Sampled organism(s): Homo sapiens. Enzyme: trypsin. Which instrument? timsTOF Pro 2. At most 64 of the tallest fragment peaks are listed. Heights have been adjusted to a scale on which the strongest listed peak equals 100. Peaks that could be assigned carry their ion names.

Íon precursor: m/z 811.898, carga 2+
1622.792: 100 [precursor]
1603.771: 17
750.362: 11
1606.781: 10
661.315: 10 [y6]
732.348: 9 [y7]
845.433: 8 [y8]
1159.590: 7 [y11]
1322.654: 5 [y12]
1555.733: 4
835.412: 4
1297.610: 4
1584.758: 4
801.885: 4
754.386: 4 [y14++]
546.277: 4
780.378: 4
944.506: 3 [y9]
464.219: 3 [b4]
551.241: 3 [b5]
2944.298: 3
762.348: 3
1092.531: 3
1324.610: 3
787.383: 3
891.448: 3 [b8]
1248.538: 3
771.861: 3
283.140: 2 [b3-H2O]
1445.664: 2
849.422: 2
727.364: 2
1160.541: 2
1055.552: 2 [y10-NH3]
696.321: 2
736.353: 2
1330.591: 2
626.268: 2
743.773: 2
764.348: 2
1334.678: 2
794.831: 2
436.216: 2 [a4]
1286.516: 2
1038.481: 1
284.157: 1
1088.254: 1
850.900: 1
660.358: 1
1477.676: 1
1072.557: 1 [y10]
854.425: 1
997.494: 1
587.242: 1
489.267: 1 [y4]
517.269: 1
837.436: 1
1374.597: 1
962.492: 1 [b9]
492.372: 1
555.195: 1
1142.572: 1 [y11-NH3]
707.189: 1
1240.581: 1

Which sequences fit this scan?
DGKYSQVLAN[+0.9840]GLDNK
Estimated confidence: almost certain, 98%

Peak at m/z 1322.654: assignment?
The signal at m/z 1322.654 is annotated y12: the last 12 residues (YSQVLANGLDNK), charge 1+.

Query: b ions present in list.
b4, b5, b8 and b9.

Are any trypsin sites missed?
The peptide has 1, after K3.